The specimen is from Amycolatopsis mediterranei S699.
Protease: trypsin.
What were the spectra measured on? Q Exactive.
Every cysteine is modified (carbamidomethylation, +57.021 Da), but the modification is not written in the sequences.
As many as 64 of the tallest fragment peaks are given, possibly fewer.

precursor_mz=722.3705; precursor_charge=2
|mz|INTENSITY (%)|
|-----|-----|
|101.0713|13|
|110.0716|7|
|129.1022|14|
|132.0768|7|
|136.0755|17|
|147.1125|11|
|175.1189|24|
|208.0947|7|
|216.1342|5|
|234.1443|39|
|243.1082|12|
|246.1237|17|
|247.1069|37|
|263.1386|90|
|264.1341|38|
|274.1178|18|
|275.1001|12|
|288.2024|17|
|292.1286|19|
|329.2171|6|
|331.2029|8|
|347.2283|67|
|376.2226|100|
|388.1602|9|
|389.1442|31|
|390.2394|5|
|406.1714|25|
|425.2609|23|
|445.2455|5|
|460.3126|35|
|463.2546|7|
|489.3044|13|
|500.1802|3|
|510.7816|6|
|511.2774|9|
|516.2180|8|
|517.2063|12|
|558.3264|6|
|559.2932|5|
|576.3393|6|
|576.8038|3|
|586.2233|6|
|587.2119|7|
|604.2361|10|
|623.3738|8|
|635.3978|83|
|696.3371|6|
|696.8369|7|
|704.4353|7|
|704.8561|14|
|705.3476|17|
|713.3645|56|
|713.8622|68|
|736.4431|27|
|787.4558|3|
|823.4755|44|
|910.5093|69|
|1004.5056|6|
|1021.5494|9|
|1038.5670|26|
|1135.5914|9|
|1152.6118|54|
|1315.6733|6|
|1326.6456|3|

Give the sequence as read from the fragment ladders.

Precursor (2+) at m/z 722.3705: neutral mass 1442.726 Da.

y series | from C-terminus | start H2O + H+ (19.018):
y1 175.1189: +156.1011 = R
y2 288.2024: +113.0835 = L/I
y3 425.2609: +137.0585 = H
y5 635.3978: +210.1369 = a gap (could be L/I + P, in either order)
y6 736.4431: +101.0453 = T
y7 823.4755: +87.0324 = S
y8 910.5093: +87.0338 = S
y9 1038.5670: +128.0577 = Q
y10 1152.6118: +114.0448 = N
y11 1315.6733: +163.0615 = Y
Interval from the last y ion to the full peptide (MH+): 128.06 = Q

b ions, from the N-terminus, starting at a proton (1.007):
b2 292.1286: +291.1213 = a gap (could be Q + Y, in either order)
b3 406.1714: +114.0428 = N

These singly charged ions give only part of the sequence: QYNQSST(210.1369 Da)HLR. L is written for L/I.

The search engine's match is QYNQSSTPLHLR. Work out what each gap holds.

210.1369: PL, 210.137 by calculation
The whole peptide comes to 1442.727 Da, against 1442.726 measured.

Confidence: 0.99
Assigned peaks:
635.3978 → y5
910.5093 → y8
713.8622 → prec-NH3++
713.3645 → prec-H2O++
1152.6118 → y10
823.4755 → y7
264.1341 → a2
389.1442 → b3-NH3
736.4431 → y6
1038.5670 → y9
406.1714 → b3
175.1189 → y1
425.2609 → y3
292.1286 → b2
274.1178 → b2-H2O
288.2024 → y2
136.0755 → imm(Y)
101.0713 → a1
517.2063 → b4-NH3
275.1001 → b2-NH3
243.1082 → internal-NQ
604.2361 → b5-NH3
388.1602 → b3-H2O
1135.5914 → y10-NH3
1021.5494 → y9-NH3
511.2774 → y9-NH3++
516.2180 → b4-H2O
110.0716 → imm(H)
510.7816 → y9-H2O++
1315.6733 → y11
576.8038 → y10++